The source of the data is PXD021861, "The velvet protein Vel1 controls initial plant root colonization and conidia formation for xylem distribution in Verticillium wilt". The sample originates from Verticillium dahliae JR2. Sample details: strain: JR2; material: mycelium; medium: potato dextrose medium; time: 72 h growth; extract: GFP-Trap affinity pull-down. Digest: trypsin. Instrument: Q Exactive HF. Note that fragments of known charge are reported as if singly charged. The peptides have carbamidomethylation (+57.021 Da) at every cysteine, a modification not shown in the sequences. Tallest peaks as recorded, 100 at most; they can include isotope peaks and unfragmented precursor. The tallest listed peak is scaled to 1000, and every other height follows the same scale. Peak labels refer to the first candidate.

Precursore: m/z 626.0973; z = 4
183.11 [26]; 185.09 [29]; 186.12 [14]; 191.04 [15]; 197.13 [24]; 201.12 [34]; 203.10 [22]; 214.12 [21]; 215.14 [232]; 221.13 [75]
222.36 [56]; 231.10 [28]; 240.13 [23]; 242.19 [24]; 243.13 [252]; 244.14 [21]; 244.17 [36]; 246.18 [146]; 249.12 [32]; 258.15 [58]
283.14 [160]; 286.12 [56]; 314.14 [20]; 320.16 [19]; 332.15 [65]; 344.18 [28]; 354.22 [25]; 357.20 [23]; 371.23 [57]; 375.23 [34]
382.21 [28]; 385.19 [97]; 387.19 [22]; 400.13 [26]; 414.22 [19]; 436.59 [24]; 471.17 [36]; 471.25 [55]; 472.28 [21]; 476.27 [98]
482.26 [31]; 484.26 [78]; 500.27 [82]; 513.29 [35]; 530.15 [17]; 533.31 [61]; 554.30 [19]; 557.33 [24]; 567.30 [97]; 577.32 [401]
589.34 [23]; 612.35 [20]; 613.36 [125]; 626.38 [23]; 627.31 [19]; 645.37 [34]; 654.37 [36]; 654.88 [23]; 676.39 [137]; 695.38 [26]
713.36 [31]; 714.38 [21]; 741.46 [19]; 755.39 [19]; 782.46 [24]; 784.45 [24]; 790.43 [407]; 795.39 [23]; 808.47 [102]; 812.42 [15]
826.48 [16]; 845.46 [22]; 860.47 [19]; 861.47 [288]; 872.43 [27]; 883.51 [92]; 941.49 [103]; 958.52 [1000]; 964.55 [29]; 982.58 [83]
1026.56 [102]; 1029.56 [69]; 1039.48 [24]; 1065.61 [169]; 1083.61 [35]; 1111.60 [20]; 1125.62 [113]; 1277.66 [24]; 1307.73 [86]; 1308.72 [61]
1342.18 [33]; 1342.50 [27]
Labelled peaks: 958.52 -> y9, 790.43 -> y7, 577.32 -> y5, 861.47 -> y8, 243.13 -> b2, 215.14 -> a2, 283.14 -> PAN internal, 246.18 -> y2, 676.39 -> y6, 613.36 -> b6, 1125.62 -> b11, 941.49 -> y9-17, 1026.56 -> b10, 476.27 -> y4, 385.19 -> PGMV internal, 1307.73 -> b13-18, 500.27 -> b5, 484.26 -> PGMVV internal, 221.13 -> TF-28 internal, 1029.56 -> y10, 332.15 -> TTE internal, 258.15 -> TGV internal, 371.23 -> b7^2, 286.12 -> PGM internal, 471.25 -> y9-17^2, 654.37 -> b13-18^2, 201.12 -> VT internal, 375.23 -> y3, 249.12 -> TF internal, 482.26 -> b5-18, 185.09 -> TT-18 internal, 344.18 -> b3, 382.21 -> PANV internal, 231.10 -> ET internal, 183.11 -> VT-18 internal, 242.19 -> LK internal, 240.13 -> APA internal, 203.10 -> TT internal, 387.19 -> ETGV internal, 244.14 -> b2+i, 214.12 -> NV internal, 314.14 -> TTE-18 internal, 741.46 -> b7, 414.22 -> KPGM internal, 320.16 -> TFA internal, 186.12 -> NV-28 internal
First choice: IETGVLKPGMVVTFAPANVTTEVK (0.99)
Monoisotopic mass: 2500.3611 Da | Mass error: -0.4 ppm | Matched intensity: 75% | Bonds covered: 16 of 23 | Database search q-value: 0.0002